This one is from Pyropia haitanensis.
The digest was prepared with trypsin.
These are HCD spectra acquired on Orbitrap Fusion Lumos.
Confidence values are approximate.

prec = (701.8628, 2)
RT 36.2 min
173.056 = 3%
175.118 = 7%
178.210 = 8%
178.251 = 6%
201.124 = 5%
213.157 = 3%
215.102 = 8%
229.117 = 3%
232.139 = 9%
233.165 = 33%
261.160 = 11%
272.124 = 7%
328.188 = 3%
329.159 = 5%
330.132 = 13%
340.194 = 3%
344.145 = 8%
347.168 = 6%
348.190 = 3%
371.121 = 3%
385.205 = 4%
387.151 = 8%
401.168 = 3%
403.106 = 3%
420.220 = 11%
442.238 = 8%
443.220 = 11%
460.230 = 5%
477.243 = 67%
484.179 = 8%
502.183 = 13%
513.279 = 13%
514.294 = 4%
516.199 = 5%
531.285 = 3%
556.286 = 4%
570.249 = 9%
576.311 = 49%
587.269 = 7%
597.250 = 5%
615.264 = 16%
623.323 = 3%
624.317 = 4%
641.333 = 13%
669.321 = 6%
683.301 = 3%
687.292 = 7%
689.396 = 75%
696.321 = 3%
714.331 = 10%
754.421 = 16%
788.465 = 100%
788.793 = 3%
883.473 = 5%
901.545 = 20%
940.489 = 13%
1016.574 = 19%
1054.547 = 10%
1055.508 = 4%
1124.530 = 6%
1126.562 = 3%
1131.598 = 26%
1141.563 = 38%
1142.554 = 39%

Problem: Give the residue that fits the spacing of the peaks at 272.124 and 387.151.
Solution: Here the gap is 115.027, a match for aspartate (D) with its residue mass of 115.027.

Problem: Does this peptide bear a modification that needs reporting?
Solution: No, there is none to report.

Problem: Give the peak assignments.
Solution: y8 (788.465), y7 (689.396), y5 (477.243), y6 (576.311), y11 (1131.598), y9 (901.545), y10 (1016.574), b6 (615.264), internal-DVD (330.132), b5 (502.183), y4 (420.220), b7 (714.331), b4 (387.151), internal-DDI (344.145), internal-DV (215.102), b3 (272.124), y1 (175.118), a6 (587.269), b6-H2O (597.250), internal-DI-CO (201.124), b2 (173.056), internal-DIV (328.188), b7-H2O (696.321), internal-DI (229.117)

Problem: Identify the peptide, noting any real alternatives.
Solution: GDVDDIVLVGGSTR
Reliability: confident, 99%
Could also be: -

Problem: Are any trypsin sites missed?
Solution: Zero missed sites.

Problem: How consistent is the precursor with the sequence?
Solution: We calculate m/z 701.8623, so the error is +0.8 ppm.

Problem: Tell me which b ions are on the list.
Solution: b2, b3, b4, b5, b6 and b7.